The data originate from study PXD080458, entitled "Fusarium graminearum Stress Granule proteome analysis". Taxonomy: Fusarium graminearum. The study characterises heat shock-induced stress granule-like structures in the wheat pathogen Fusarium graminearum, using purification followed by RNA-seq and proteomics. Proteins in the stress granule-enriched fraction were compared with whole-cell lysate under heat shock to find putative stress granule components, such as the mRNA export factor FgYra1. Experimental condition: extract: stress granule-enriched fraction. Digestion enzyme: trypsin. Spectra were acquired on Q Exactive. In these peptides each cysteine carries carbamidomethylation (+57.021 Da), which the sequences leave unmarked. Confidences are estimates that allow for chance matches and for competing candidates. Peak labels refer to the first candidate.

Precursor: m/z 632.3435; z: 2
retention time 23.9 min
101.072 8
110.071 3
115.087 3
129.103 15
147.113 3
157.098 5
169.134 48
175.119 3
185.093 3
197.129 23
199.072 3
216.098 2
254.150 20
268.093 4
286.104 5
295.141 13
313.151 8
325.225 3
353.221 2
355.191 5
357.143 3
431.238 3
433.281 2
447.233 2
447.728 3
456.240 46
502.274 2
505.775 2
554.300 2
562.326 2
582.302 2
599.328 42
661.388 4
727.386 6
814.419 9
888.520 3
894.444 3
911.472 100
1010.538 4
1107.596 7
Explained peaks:
ion	m/z
y1+ +R	175.12
y4+ +GAQ	431.24
y5+ +A	502.27
y6+ +P	599.33
y7+ +Q	727.39
y8+ +S	814.42
y9+ +P	911.47
y9++	456.24
y10+ +V	1010.54
y10++	505.78
y11+ +P	1107.60
y11++	554.30
b2+ +GV	157.10
b3+ +P	254.15
b4+ +V	353.22
y6-NH3+	582.30
y9-NH3+	894.44
y9-H2O++	447.23
y9-NH3++	447.73
a2+	129.10
a4+	325.23
int(VP-CO)	169.13
int(PS)	185.09
int(VP)	197.13
int(SQ)	216.10
int(PSQ-H2O)	295.14
int(PSQ)	313.15
Q immonium	101.07
Assignment: GVPVPSQPAGAQR (very high)
Chemical formula: C54H90N18O17
Calculated mass: 1262.6731 Da
Mass error: -0.5 ppm